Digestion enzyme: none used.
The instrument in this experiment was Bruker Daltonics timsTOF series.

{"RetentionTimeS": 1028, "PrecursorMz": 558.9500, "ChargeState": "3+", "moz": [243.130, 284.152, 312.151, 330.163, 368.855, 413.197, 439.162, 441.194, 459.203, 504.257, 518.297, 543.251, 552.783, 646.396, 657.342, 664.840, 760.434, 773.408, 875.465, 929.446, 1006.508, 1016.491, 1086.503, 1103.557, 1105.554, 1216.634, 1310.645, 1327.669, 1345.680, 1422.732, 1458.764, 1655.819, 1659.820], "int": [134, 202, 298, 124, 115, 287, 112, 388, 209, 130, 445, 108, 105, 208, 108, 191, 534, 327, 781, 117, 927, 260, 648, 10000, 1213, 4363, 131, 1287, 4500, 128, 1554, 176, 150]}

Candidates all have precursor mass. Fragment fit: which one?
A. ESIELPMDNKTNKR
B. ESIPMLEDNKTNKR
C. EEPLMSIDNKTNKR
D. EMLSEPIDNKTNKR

Which one? A, ESIELPMDNKTNKR. Ion matches (b and y): 12 for A, 8 for B, 5 for C and 5 for D.

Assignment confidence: 0.99
Explained peaks: 518.297 y4 | 646.396 y5 | 760.434 y6 | 875.465 y7 | 1006.508 y8 | 1103.557 y9 | 1216.634 y10 | 1345.680 y11 | 1458.764 y12 | 773.408 y13(2+) | 330.163 b3 | 459.203 b4 | 1327.669 y11-18 | 664.840 y11-17(2+) | 312.151 b3-18 | 441.194 b4-18 | 243.130 internal-IE